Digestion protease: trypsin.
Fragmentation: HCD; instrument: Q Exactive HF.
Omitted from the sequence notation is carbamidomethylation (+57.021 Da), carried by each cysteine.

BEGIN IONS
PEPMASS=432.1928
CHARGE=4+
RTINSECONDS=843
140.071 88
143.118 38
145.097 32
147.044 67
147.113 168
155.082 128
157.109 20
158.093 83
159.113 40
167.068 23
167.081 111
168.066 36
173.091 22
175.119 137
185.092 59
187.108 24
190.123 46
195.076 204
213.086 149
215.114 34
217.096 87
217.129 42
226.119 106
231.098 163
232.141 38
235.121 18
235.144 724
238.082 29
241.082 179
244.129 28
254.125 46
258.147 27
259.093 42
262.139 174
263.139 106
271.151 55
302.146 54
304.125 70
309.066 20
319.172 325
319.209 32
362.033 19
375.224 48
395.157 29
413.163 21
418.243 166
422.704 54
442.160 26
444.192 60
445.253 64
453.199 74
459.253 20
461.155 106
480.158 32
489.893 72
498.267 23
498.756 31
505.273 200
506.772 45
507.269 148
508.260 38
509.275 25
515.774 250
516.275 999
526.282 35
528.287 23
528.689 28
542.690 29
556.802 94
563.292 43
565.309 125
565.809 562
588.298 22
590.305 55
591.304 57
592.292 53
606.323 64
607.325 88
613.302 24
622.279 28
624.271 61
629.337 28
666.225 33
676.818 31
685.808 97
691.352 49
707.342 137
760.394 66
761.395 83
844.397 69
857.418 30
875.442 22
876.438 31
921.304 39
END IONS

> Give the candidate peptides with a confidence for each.
EEPGASSSHHGSMGLDK
P(correct): 0.99

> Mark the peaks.
* 147.113 = y1+
* 231.098 = a2+
* 241.082 = b2-H2O+
* 244.129 = y2-H2O+
* 259.093 = b2+
* 262.139 = y2+
* 375.224 = y3+
* 395.157 = b4-H2O+
* 413.163 = b4+
* 422.704 = y8++
* 489.893 = y15+++
* 563.292 = y5+
* 685.808 = y14++
* 707.342 = y7+
* 844.397 = y8+

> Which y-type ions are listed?
y1, y2, y3, y5, y7, y8, y14 and y15.

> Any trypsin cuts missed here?
None present.

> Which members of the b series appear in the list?
b2 and b4.